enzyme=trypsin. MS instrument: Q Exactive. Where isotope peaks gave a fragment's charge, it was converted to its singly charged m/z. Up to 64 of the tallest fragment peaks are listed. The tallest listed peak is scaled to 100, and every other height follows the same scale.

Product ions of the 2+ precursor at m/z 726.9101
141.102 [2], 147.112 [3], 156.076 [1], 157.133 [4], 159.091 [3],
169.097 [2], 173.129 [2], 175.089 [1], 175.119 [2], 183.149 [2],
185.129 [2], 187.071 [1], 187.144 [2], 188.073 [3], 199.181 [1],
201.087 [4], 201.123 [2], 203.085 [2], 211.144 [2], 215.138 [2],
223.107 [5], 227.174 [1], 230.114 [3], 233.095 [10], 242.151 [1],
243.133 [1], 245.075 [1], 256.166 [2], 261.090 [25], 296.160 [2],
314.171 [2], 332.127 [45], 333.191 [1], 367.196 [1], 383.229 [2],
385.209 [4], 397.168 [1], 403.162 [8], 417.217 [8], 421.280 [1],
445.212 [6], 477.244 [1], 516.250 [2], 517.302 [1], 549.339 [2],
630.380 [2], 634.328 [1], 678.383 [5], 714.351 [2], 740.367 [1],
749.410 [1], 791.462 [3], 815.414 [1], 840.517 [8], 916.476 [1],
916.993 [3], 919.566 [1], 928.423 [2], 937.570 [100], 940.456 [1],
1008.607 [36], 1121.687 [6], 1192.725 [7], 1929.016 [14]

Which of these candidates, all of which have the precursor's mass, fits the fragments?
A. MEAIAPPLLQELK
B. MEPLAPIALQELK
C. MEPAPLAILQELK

A; MEAIAPPLLQELK.

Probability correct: 99%
Ion assignments: y8 (937.570), b3 (332.127), y9 (1008.607), b2 (261.090), a2 (233.095), a4 (417.217), y7 (840.517), y11 (1192.725), y10 (1121.687), b4 (445.212), PPLLQE internal (678.383), AI-CO internal (157.133), EAIA internal (385.209), EA internal (201.087), y1 (147.112), EAI internal (314.171), AI internal (185.129), y5 (630.380), PPLLQ internal (549.339), EL-CO internal (215.138), b5 (516.250), AP internal (169.097), EAI-H2O internal (296.160), PL internal (211.144), AP-CO internal (141.102), PL-CO internal (183.149), AIA internal (256.166), LL-CO internal (199.181), EL internal (243.133), y4 (517.302), LQ internal (242.151), PPLL internal (421.280), LL internal (227.174), y8-H2O (919.566)